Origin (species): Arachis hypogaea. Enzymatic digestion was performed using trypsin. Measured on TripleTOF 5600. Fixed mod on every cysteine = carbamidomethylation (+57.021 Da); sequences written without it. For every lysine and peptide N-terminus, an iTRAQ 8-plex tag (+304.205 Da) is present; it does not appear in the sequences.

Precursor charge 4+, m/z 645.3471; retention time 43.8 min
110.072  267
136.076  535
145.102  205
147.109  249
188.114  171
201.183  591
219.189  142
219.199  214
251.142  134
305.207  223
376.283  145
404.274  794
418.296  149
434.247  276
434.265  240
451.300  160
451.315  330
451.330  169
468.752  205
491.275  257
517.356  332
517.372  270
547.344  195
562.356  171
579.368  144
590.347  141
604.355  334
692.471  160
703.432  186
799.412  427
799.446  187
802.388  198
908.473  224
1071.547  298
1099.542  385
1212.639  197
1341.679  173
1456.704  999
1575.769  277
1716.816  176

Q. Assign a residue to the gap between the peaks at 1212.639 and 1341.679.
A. For a gap of 129.040, the match is glutamate (E), with residue mass 129.043.

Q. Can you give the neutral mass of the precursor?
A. (m/z − 1.00728) × 4 = 2577.359 Da.

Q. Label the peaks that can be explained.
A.
  451.315 y1
  579.368 y2
  692.471 y3
  434.247 b1
  547.344 b2
  799.412 b4
  468.752 b5++
  1099.542 b6
  1212.639 b7
  1341.679 b8
  1456.704 b9
  802.388 b10++
  562.356 y2-NH3
  1071.547 a6
  110.072 imm. H
  136.076 imm. Y

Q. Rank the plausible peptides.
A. EIHDHYIEDFIAVLQK
Confidence in the match: confident, 99%